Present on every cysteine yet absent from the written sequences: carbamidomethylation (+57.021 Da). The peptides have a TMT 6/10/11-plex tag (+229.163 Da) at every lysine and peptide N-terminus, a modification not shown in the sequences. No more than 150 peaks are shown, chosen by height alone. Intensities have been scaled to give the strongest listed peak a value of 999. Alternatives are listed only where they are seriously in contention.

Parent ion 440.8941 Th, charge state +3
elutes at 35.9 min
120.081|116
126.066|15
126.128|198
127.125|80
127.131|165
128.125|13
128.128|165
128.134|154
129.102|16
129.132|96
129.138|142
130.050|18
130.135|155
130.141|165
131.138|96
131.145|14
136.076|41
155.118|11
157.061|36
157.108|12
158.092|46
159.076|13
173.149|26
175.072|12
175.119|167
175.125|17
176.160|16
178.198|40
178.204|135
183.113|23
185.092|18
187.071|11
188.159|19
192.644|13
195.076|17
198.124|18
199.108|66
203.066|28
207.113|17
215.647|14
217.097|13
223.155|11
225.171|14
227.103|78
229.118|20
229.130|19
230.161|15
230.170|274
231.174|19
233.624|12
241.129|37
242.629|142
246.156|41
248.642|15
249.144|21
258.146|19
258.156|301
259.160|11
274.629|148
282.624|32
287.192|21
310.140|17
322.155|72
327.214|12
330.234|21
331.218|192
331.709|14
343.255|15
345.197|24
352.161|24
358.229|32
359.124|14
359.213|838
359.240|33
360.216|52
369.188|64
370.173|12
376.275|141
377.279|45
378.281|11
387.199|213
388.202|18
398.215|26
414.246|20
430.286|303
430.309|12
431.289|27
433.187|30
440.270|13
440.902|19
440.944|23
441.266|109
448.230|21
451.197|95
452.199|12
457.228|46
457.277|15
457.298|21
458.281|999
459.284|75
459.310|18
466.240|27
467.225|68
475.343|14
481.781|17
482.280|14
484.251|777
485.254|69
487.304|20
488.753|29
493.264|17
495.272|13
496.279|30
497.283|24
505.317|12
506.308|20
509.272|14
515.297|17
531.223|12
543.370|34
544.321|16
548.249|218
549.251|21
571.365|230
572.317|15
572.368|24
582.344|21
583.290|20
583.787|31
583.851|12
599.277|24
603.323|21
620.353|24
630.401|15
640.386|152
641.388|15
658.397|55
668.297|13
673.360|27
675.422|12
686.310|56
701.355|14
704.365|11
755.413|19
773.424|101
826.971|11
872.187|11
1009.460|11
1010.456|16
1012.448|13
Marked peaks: [(175.119, "y1"), (322.155, "y2"), (451.197, "y3"), (548.249, "y4"), (274.629, "y4(2+)"), (359.213, "b1"), (458.281, "b2"), (571.365, "b3"), (658.397, "b4"), (773.424, "b5"), (157.108, "y1-H2O"), (158.092, "y1-NH3"), (258.156, "y2-CH4SO"), (387.199, "y3-CH4SO"), (433.187, "y3-H2O"), (217.097, "y3-H2O(2+)"), (484.251, "y4-CH4SO"), (531.223, "y4-NH3"), (242.629, "y4-CH4SO(2+)"), (599.277, "y5-CH4SO"), (686.310, "y6-CH4SO"), (640.386, "b4-H2O"), (755.413, "b5-H2O"), (331.218, "a1"), (430.286, "a2"), (543.370, "a3"), (630.401, "a4"), (175.072, "int. SD-CO"), (199.108, "int. PE-CO"), (203.066, "int. SD"), (227.103, "int. PE"), (230.170, "intact tag"), (126.128, "tag reporter"), (127.125, "tag reporter"), (127.131, "tag reporter"), (128.125, "tag reporter"), (128.128, "tag reporter"), (128.134, "tag reporter"), (129.132, "tag reporter"), (129.138, "tag reporter"), (130.135, "tag reporter"), (130.141, "tag reporter"), (131.138, "tag reporter"), (131.145, "tag reporter"), (231.174, "intact tag 13C"), (259.160, "y2-CH4SO 13C"), (360.216, "b1 13C"), (388.202, "y3-CH4SO 13C"), (431.289, "a2 13C"), (452.199, "y3 13C"), (459.284, "b2 13C"), (485.254, "y4-CH4SO 13C"), (549.251, "y4 13C"), (572.368, "b3 13C"), (641.388, "b4-H2O 13C")]
Sequences that fit:
* EVLSDPEM[Oxidation]R | 99%
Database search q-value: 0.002
Source protein: DnaJ homolog subfamily C member 3 (Dnajc3, Q91YW3)
Location: 447-455
Order not shown by the fragments: none

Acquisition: Origin (species): Mus musculus. Experimental condition: run type: fraction series; material: liver; genotype: Hlcs floxed; time: 24 h fasted; tmt mix: eGFP-injected control and iCre-injected Hlcs liver knockout; fraction: 5. The digest was prepared with trypsin. Data were collected with HCD fragmentation on Orbitrap Fusion Lumos.